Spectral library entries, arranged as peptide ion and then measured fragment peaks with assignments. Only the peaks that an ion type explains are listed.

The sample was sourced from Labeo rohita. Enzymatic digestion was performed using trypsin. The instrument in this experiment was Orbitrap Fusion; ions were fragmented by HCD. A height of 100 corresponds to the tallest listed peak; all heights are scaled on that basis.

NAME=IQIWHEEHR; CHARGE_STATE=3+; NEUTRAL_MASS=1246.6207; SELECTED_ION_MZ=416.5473
m/z (Th)	abundance	assignment
101.070	5	Q immonium
102.054	6	E immonium
110.070	62	H immonium
112.086	4	R-NH3 immonium
158.091	5	y(1)-NH3
159.091	57	W immonium
175.118	85	y(1)
214.154	41	a(2)
224.138	14	b(2)-H2O
225.122	13	b(2)-NH3
239.112	8	int HE-CO
242.148	30	b(2)
249.096	5	int HE-H2O
267.109	13	int HE
295.151	4	y(2)-NH3
296.151	6	int WH-CO
312.176	61	y(2)
324.144	18	int WH
354.162	89	y(5)^2
396.148	6	int HEE
424.195	4	y(3)-NH3
437.229	7	int IWH
438.688	38	y(6)-NH3^2
441.217	29	y(3)
447.201	36	y(6)^2
453.187	4	int WHE
503.743	15	y(7)^2
552.245	5	y(4)-H2O
558.766	17	y(8)-H2O^2
559.260	47	y(8)-NH3^2
567.777	3	y(8)^2
570.259	82	y(4)
582.224	5	int WHEE
690.297	8	y(5)-NH3
707.317	100	y(5)
893.393	68	y(6)
Match confidence: 0.99